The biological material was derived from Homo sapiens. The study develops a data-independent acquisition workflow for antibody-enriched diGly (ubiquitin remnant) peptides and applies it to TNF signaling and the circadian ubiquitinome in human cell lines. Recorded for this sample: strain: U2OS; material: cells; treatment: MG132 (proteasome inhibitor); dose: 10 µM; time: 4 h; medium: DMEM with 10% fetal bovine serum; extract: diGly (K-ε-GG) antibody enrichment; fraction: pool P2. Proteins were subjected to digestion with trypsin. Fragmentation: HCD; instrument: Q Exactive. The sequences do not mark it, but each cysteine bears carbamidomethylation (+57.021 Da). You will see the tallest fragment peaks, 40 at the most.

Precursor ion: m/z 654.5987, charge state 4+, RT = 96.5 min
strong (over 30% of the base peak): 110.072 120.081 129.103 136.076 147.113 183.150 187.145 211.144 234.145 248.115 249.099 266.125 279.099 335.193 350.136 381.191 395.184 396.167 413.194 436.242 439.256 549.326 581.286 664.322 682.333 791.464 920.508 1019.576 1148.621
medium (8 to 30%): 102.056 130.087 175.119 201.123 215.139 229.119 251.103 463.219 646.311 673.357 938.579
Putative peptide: QHFPATPLLDYALEVEK[GG]ITTSK
Posterior probability: 0.99
Chemical formula: C119H187N29O37 | Calculated mass: 2614.3643 Da | Precursor mass error: +0.5 ppm | Bonds covered: 13 of 21 | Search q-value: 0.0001 | From protein: ATP-citrate synthase (ACLY, P53396) | Taxon: Homo sapiens | Observed mass: 2614.366 Da
Marked peaks: {"102.056": "immonium E", "110.072": "immonium H", "120.081": "immonium F", "129.103": "y1-H2O", "130.087": "y1-NH3", "136.076": "immonium Y", "147.113": "y1", "183.150": "int. PL-CO", "187.145": "int. IT-CO", "201.123": "int. LD-CO", "211.144": "int. PL", "215.139": "int. IT", "229.119": "int. LD", "234.145": "y2", "248.115": "b2-H2O", "249.099": "b2-NH3", "251.103": "int. DY-CO", "266.125": "b2", "279.099": "int. DY", "335.193": "y3", "350.136": "int. DYA", "381.191": "b7-H2O++", "395.184": "b3-H2O", "396.167": "b3-NH3", "413.194": "b3", "436.242": "y4", "439.256": "int. PLLD", "463.219": "int. LDYA", "549.326": "y5", "581.286": "b5", "664.322": "b6-H2O", "673.357": "int. PLLDYA", "682.333": "b6", "791.464": "y6", "920.508": "y7", "1019.576": "y8", "1148.621": "y9"}